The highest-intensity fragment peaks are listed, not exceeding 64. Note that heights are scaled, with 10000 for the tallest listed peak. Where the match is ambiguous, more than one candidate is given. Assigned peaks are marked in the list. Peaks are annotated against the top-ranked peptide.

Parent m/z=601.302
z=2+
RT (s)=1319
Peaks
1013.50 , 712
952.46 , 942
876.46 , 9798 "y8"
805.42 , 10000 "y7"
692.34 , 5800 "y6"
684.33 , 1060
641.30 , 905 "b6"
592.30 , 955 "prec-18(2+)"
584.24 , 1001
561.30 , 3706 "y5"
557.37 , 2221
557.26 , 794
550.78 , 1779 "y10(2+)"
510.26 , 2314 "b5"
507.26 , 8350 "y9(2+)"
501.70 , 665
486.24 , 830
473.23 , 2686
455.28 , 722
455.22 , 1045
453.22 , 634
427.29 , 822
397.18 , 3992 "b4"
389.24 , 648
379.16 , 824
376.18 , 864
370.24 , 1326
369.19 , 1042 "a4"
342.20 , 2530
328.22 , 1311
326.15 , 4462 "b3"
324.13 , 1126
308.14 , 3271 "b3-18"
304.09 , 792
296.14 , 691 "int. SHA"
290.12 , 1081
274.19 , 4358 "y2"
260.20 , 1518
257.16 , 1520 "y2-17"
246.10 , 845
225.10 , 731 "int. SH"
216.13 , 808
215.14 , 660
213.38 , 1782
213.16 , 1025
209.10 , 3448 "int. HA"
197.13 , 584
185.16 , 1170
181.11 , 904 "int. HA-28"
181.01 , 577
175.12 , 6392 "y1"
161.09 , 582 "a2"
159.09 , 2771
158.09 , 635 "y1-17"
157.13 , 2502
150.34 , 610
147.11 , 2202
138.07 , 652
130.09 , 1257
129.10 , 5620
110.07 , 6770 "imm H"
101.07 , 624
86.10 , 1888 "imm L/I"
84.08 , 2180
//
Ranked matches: {"TSHALMSAEVR": "99%"}
PTMs: none; Theoretical neutral mass: 1200.5921 Da; Explained intensity: 62%; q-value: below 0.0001; Neutral mass: 1200.589 Da; Stretches of unproven order: S7-E9

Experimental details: Organism: Maribacter sp. MAR_2009_72. Protein digestion was performed with trypsin. These are HCD spectra acquired on Q Exactive HF.